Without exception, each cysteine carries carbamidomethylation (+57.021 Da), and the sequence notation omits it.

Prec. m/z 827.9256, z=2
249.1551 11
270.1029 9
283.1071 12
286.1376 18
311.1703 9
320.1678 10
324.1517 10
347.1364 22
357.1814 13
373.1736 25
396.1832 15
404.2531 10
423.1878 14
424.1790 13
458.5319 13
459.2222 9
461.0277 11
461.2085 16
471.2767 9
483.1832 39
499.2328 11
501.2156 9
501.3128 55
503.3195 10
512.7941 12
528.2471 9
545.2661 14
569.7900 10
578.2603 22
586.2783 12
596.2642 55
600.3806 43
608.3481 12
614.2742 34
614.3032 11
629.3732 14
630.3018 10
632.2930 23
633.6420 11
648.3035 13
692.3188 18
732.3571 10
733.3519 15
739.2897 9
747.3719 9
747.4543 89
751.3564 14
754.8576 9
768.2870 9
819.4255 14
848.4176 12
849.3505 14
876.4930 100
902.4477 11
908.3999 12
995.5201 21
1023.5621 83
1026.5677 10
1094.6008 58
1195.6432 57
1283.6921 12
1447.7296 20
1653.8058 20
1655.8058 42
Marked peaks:
- b3, 286.1376
- b4, 373.1736
- y4, 501.3128
- y5, 600.3806
- b7-H2O, 614.2742
- b7, 632.2930
- y6, 747.4543
- p-NH3++, 819.4255
- y7, 876.4930
- b9, 908.3999
- y8, 1023.5621
- y9, 1094.6008
- y10, 1195.6432
Candidate peptides:
- GLDSSTAFEFVNVLR, almost certain
Calculated monoisotopic mass: 1653.8362 Da
Bond coverage: 9 of 14
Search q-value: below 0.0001
Source protein: Brefeldin A resistance protein (bfr1, P41820)
Protein positions: 338-352
Measured neutral mass: 1653.837 Da
Order taken from the database: G1-D3, N12-R15

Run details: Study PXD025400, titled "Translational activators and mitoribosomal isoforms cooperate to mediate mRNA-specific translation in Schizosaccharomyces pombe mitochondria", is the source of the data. Source species: Schizosaccharomyces pombe 927. Sample details: material: mitochondria; extract: anti-cMyc immunoprecipitate. Digestion protease: trypsin. Tandem mass spectra were obtained on timsTOF Pro.